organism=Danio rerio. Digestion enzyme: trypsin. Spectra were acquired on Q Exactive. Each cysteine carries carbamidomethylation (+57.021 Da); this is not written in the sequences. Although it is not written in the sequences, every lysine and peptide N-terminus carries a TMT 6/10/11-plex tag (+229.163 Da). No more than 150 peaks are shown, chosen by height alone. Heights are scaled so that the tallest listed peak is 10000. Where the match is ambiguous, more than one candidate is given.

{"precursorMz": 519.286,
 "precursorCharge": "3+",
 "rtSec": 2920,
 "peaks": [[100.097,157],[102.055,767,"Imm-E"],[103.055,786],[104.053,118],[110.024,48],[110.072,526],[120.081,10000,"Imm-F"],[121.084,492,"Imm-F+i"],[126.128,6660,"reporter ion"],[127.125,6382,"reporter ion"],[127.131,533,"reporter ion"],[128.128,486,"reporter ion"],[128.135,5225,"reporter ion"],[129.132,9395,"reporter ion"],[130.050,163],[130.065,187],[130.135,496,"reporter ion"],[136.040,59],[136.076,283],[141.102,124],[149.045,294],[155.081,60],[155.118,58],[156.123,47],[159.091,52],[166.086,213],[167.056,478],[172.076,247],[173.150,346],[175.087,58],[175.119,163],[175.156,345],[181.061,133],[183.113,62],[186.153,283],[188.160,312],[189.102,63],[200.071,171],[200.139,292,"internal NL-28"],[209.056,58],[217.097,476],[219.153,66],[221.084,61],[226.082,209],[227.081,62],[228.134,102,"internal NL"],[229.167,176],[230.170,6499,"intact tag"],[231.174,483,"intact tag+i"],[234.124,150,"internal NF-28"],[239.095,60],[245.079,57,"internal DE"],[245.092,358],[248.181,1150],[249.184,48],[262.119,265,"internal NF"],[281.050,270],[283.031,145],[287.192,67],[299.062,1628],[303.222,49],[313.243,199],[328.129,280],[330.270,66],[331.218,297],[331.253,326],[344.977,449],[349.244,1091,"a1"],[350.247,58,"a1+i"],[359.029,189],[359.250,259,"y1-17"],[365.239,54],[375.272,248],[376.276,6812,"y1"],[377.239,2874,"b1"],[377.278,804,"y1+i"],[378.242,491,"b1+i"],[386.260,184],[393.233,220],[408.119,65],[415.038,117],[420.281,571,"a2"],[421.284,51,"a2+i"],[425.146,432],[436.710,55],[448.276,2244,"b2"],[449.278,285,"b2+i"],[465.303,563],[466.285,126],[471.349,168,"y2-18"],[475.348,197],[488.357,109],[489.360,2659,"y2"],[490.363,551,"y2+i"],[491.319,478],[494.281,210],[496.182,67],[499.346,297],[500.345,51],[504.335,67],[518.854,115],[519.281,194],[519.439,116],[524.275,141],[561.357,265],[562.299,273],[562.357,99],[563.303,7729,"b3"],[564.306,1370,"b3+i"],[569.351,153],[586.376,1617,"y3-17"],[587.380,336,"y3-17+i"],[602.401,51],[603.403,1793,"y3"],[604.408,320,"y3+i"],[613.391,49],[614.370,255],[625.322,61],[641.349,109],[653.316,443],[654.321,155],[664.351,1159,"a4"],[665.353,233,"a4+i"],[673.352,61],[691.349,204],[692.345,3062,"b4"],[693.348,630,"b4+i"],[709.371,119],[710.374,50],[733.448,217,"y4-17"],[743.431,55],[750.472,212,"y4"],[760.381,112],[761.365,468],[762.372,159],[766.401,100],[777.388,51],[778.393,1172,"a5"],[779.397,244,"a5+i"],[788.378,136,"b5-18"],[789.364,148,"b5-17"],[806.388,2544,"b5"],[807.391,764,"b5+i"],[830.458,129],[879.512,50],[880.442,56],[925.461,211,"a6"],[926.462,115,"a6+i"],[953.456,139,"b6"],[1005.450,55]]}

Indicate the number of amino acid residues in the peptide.
The peptide is 9 residues long.

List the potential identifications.
FADENFNLK (very high)

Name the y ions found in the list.
y1, y2, y3 and y4.

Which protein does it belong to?
Peptidyl-prolyl cis-trans isomerase (ppiaa, A0A8M1PHT1), residues 83 to 91.